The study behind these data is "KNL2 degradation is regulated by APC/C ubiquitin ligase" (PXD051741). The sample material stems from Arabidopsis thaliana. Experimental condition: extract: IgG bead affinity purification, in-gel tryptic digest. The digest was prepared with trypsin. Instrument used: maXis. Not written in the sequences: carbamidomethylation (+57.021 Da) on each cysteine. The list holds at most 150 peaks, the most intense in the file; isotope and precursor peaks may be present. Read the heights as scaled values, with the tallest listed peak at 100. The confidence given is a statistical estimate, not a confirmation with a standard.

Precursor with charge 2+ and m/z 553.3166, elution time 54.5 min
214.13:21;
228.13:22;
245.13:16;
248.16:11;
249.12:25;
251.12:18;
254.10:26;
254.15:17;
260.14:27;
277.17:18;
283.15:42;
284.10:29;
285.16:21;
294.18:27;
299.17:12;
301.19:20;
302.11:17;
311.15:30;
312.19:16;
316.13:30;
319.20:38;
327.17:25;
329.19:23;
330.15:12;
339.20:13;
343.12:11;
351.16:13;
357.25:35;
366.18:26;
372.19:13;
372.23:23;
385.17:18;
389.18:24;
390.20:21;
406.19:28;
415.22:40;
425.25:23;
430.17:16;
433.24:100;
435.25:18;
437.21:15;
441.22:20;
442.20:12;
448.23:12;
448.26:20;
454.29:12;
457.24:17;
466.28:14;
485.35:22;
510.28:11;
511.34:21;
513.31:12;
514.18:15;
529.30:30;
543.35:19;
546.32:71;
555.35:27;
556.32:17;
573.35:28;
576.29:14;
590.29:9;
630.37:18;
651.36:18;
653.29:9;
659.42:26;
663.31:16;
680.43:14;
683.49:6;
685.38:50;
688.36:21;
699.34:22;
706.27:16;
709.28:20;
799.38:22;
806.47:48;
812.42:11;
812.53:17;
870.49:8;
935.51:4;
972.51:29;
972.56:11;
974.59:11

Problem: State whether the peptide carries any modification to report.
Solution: No modifications to list.

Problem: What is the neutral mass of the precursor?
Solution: Result 1104.619 Da; calc: (m/z − 1.00728) × 2.

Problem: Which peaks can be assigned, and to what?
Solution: 248.16 = y2; 319.20 = y3; 433.24 = y4; 546.32 = y5; 659.42 = y6; 806.47 = y7; 935.51 = y8; 301.19 = y3-H2O; 415.22 = y4-H2O; 529.30 = y5-NH3; 299.17 = LNA internal; 372.19 = LEF-H2O internal; 390.20 = LEF internal

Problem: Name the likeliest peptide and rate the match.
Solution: {"GLEFLLNATK": "99%"}